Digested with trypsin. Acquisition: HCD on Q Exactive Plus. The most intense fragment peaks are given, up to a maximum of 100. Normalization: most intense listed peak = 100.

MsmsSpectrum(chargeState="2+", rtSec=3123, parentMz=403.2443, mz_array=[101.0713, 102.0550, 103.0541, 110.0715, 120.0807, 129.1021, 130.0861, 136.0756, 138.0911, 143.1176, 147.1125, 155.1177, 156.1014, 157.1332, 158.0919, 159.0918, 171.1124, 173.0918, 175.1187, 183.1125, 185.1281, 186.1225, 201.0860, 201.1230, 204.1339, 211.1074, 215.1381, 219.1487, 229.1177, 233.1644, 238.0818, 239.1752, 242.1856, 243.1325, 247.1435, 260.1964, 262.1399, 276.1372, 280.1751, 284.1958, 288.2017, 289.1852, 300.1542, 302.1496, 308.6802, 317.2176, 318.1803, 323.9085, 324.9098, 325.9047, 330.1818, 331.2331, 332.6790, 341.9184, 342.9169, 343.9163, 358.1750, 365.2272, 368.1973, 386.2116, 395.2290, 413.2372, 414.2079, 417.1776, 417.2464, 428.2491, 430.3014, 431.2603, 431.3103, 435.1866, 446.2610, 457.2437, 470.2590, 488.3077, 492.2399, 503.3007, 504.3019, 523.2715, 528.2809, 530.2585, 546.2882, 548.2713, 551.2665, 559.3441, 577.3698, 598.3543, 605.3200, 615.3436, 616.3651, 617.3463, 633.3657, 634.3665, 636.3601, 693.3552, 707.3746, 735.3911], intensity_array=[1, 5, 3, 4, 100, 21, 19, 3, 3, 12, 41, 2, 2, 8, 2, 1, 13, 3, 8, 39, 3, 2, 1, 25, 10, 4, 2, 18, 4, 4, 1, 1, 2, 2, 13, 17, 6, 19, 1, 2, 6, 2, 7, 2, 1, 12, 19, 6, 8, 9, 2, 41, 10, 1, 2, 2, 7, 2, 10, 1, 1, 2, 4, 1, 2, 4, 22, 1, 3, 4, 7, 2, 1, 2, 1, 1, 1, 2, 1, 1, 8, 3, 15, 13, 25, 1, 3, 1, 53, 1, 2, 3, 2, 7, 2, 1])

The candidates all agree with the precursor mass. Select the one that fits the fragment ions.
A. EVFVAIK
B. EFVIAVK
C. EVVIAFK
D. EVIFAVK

EVFVAIK, option A.

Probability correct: 0.95
Assigned peaks: 102.0550 (a1), 120.0807 (Imm-F), 129.1021 (y1-H2O), 130.0861 (y1-NH3), 143.1176 (int(VA-CO)), 147.1125 (y1), 157.1332 (int(AI-CO)), 171.1124 (int(VA)), 185.1281 (int(AI)), 201.1230 (a2), 211.1074 (b2-H2O), 219.1487 (int(VF-CO)), 229.1177 (b2), 242.1856 (y2-H2O), 247.1435 (int(VF)), 260.1964 (y2), 284.1958 (int(VAI)), 289.1852 (y5(2+)), 318.1803 (int(FVA)), 331.2331 (y3), 358.1750 (b3-H2O), 417.2464 (int(VFVA)), 430.3014 (y4), 457.2437 (b4-H2O), 528.2809 (b5-H2O), 546.2882 (b5), 577.3698 (y5)